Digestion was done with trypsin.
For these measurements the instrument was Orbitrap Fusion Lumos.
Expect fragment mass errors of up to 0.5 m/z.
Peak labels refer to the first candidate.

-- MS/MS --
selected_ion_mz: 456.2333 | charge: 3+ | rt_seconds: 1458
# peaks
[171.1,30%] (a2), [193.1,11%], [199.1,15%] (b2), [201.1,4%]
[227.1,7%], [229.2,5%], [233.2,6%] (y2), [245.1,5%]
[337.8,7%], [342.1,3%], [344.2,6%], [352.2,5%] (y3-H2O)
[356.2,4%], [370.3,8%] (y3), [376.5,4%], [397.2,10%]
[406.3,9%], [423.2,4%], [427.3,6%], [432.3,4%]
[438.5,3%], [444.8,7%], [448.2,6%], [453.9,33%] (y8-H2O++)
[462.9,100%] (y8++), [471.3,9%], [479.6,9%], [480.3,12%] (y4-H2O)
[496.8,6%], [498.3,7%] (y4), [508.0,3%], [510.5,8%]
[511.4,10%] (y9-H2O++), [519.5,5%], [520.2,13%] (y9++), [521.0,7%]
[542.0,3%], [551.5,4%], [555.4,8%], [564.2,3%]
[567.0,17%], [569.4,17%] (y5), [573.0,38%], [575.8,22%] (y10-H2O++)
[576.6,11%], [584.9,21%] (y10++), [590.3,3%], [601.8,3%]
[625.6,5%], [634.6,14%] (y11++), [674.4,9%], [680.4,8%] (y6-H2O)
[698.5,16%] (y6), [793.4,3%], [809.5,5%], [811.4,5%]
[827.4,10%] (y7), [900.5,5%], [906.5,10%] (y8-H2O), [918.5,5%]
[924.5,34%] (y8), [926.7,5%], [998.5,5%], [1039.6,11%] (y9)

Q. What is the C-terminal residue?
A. The residue is leucine or isoleucine (L/I).

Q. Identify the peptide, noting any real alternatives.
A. VVEDPEEAKHTI, probability 99%